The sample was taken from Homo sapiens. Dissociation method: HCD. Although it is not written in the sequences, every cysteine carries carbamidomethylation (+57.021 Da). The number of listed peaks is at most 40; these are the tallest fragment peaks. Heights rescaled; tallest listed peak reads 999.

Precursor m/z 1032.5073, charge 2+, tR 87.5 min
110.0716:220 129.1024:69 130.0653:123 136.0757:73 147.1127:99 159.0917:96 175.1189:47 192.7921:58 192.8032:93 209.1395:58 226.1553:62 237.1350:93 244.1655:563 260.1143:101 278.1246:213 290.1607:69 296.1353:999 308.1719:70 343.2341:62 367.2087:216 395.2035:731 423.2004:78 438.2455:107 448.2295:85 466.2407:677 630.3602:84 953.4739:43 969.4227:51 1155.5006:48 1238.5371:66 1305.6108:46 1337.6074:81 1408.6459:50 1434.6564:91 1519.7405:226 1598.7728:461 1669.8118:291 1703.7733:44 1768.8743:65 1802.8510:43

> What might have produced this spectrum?
ASHVAPTETFTYEWTVPK
Est. probability: 99%

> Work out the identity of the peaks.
[(147.1127, "y1"), (244.1655, "y2"), (343.2341, "y3"), (630.3602, "y5"), (1598.7728, "y13"), (1669.8118, "y14"), (1768.8743, "y15"), (953.4739, "y16++"), (296.1353, "b3"), (395.2035, "b4"), (466.2407, "b5"), (1305.6108, "b12"), (1434.6564, "b13"), (129.1024, "y1-H2O"), (226.1553, "y2-H2O"), (278.1246, "b3-H2O"), (448.2295, "b5-H2O"), (1703.7733, "b15-H2O"), (1802.8510, "b16-H2O"), (367.2087, "a4"), (438.2455, "a5"), (209.1395, "int. HV-CO"), (237.1350, "int. HV"), (308.1719, "int. HVA"), (110.0716, "Imm-H"), (136.0757, "Imm-Y"), (159.0917, "Imm-W")]

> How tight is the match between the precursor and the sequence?
Calc. m/z 1032.5073, error 0.0 ppm.

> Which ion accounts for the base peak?
The ion observed at m/z 296.1353 is b3. It represents the first 3 residues (ASH), charge 1+.

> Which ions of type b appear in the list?
b3, b4, b5, b12 and b13.

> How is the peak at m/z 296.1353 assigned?
What appears at m/z 296.1353 is b3, namely the first 3 residues (ASH), charge 1+.